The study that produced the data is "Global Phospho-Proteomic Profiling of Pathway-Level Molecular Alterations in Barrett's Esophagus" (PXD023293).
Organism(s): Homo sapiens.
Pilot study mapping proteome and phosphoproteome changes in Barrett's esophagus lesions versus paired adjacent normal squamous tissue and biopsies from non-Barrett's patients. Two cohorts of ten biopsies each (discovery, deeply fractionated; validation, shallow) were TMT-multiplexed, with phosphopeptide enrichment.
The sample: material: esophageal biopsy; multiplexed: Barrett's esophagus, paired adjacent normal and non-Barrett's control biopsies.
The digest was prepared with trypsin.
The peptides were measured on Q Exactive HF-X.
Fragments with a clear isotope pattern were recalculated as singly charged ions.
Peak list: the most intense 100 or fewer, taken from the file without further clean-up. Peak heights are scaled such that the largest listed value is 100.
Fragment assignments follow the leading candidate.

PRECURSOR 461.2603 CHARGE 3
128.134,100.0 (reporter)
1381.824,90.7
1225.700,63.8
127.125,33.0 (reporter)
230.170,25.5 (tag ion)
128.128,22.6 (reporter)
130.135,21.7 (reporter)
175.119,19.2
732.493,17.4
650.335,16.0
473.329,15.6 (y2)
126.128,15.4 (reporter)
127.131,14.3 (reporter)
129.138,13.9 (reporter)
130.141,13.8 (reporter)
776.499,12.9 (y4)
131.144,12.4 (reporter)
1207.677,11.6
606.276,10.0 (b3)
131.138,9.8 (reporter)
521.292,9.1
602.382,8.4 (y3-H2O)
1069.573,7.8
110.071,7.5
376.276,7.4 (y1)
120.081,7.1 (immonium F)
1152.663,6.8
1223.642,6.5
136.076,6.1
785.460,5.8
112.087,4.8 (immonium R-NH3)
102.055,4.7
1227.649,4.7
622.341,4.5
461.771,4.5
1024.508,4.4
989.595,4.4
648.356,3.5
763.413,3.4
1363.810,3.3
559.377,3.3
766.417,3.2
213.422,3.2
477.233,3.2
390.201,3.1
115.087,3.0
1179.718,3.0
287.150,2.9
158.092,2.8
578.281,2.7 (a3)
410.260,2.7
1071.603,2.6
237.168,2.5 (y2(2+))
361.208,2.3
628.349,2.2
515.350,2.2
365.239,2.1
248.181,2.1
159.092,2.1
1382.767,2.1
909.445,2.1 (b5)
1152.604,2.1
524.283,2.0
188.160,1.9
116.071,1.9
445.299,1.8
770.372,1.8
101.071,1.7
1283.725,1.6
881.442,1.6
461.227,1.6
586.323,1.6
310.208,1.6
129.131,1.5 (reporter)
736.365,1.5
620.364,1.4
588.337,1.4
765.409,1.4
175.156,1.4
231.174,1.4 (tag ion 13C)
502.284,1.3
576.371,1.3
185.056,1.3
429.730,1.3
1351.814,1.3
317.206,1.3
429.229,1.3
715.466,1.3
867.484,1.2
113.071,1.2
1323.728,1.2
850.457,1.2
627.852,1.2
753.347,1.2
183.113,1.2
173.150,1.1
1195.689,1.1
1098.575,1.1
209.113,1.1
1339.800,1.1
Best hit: [TMT6plex]-TC[Carbamidomethyl]DRFPK[TMT6plex]
Match confidence: 60%
Observed mass: 1380.759 Da